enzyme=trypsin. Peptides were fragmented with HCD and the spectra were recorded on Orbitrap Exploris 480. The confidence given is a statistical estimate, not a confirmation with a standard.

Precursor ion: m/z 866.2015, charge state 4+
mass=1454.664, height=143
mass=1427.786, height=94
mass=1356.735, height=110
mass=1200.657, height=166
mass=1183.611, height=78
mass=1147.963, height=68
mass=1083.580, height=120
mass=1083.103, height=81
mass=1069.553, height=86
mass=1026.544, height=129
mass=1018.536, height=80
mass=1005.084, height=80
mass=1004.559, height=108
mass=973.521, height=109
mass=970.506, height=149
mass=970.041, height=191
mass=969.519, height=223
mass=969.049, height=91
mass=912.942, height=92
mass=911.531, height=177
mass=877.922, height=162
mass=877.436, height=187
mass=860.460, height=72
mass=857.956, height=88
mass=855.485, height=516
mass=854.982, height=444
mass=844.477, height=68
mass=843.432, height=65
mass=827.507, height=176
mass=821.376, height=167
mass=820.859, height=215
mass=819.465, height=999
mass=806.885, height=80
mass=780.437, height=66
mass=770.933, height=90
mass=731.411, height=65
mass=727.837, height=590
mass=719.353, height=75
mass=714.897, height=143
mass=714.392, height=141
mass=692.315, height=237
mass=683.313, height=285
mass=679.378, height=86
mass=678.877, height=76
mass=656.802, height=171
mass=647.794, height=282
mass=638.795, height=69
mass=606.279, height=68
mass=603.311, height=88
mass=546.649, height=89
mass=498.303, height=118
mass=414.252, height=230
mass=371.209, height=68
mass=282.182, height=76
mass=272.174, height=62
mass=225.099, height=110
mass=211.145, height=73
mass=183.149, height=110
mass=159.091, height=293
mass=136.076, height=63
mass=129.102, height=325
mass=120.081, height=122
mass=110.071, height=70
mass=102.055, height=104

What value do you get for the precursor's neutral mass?
3460.777 Da [(m/z − 1.00728) × 4].

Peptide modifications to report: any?
None to report.

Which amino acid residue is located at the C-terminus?
R (arginine).

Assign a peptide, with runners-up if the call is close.
AAHELERMDASTAAWLAPLAGVNLELKEIEGR
Probability: 99%

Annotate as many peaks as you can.
| m/z | ion |
|---|---|
| 603.311 | y5 |
| 731.411 | y6 |
| 844.477 | y7 |
| 973.521 | y8 |
| 1200.657 | y10 |
| 1356.735 | y12 |
| 678.877 | y12²⁺ |
| 1427.786 | y13 |
| 714.392 | y13²⁺ |
| 770.933 | y14²⁺ |
| 819.465 | y15²⁺ |
| 546.649 | y15³⁺ |
| 854.982 | y16²⁺ |
| 911.531 | y17²⁺ |
| 1004.559 | y18²⁺ |
| 1018.536 | y28³⁺ |
| 606.279 | b11²⁺ |
| 656.802 | b12²⁺ |
| 692.315 | b13²⁺ |
| 1454.664 | b14 |
| 727.837 | b14²⁺ |
| 877.436 | b16²⁺ |
| 912.942 | b17²⁺ |
| 1183.611 | y10-NH3 |
| 647.794 | b12-H2O²⁺ |
| 683.313 | b13-H2O²⁺ |
| 183.149 | int(PL-CO) |
| 211.145 | int(PL) |
| 282.182 | int(LAP) |
| 371.209 | int(AWL) |
| 102.055 | immonium E |
| 110.071 | immonium H |
| 159.091 | immonium W |
| 679.378 | y12²⁺ isotope |
| 714.897 | y13²⁺ isotope |
| 855.485 | y16²⁺ isotope |

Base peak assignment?
Ion y15²⁺ is the peak at m/z 819.465: the last 15 residues (PLAGVNLELKEIEGR), charge 2+.